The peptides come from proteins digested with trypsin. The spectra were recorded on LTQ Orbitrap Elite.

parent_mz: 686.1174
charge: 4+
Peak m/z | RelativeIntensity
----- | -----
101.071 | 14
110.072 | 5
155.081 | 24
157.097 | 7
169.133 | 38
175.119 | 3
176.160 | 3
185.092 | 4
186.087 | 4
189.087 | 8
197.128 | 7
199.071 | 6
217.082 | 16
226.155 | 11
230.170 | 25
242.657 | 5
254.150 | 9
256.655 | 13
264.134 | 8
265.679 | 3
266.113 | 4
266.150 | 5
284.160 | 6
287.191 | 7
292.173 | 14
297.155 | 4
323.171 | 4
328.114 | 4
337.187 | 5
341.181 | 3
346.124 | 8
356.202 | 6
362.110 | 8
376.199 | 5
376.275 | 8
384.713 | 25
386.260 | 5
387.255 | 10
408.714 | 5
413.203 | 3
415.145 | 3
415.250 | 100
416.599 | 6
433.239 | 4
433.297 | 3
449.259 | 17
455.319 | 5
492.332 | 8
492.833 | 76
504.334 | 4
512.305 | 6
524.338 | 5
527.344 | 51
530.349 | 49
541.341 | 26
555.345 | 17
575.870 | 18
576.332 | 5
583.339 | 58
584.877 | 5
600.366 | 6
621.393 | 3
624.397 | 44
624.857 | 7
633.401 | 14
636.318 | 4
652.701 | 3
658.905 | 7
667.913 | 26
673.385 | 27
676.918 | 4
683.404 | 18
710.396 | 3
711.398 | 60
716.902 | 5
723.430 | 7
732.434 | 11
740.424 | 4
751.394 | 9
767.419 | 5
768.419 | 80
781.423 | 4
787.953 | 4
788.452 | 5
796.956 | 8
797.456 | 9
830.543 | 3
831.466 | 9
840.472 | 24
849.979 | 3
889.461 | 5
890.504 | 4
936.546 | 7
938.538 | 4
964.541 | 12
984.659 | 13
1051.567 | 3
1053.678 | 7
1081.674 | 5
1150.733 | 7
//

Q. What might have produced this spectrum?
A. (+229.16)-GQPAQGPVSEESPPS(+79.97)PK(+229.16)PGK(+229.16) (confidence 0.99)

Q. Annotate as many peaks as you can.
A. 376.275 y1+ | 433.297 y2+ | 530.349 y3+ | 265.679 y3++ | 984.659 y5+ | 492.833 y5++ | 576.332 y6++ | 624.857 y7++ | 673.385 y8++ | 449.259 y8+++ | 716.902 y9++ | 781.423 y10++ | 889.461 y12++ | 287.191 b1+ | 415.250 b2+ | 512.305 b3+ | 583.339 b4+ | 711.398 b5+ | 768.419 b6+ | 964.541 b8+ | 1051.567 b9+ | 1053.678 y6-H3PO4+ | 527.344 y6-H3PO4++ | 1150.733 y7-H3PO4+ | 575.870 y7-H3PO4++ | 624.397 y8-H3PO4++ | 667.913 y9-H3PO4++ | 732.434 y10-H3PO4++ | 796.956 y11-H3PO4++ | 840.472 y12-H3PO4++ | 938.538 y14-H3PO4++ | 751.394 b6-NH3+ | 387.255 a2+ | 555.345 a4+ | 683.404 a5+ | 740.424 a6+ | 936.546 a8+ | 155.081 internal GP | 157.097 internal SP-CO | 169.133 internal PV-CO | 185.092 internal SP | 186.087 internal QG | 189.087 internal SE-CO | 197.128 internal PV | 199.071 internal SE-H2O | 217.082 internal SE | 254.150 internal GPV | 266.150 internal PVS-H2O | 284.160 internal PVS | 297.155 internal QPA | 328.114 internal SEE-H2O | 341.181 internal GPVS | 346.124 internal SEE | 362.110 internal PPS(+79.97) | 413.203 internal PVSE | 455.319 internal PK(+229.16) | 101.071 immonium Q | 230.170 intact tag | 797.456 y11-H3PO4++ iso1

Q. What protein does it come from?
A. WASH complex subunit 2 (Washc2, Q80X08), residues 373 to 392; number of other genes with the same peptide: 2.

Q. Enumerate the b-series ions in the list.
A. b1, b2, b3, b4, b5, b6, b8 and b9.

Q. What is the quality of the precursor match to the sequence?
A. We calculate m/z 686.1174, so the error is 0.0 ppm.

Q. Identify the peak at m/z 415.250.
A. The signal at m/z 415.250 is annotated b2+: the first 2 residues (GQ), charge 1+.